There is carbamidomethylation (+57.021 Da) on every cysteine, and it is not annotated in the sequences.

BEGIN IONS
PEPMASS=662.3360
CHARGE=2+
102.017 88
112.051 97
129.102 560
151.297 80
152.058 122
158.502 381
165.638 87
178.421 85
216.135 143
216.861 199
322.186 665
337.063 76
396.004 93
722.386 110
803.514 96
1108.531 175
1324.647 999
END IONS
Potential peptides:
- SKNGNTTAIDFR, probability 90%
Elemental formula: C55H90N18O20; Monoisotopic mass: 1322.6579 Da; Mass error: -0.3 ppm; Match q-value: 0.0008; Source protein: Glutathione hydrolase proenzyme (ggt, P18956); Position in protein: 103-114; Protein's organism: Escherichia coli; Precursor neutral mass: 1322.657 Da
Ions assigned:
- 216.14: b2+
- 322.19: y2+
- 722.39: y6+
- 1108.53: y10+

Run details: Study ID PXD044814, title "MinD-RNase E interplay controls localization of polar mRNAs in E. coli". Species: Escherichia coli. Sample conditions: strain: chi1488 (minicell-producing); material: minicells (cell poles); extract: anti-GFP pull-down of MS2-GFP-bound RNA, on-bead tryptic digest. For digestion, trypsin was used. MS used: Q Exactive Plus. Multiply charged fragments may be listed at their singly charged m/z, since the data were charge-deconvoluted.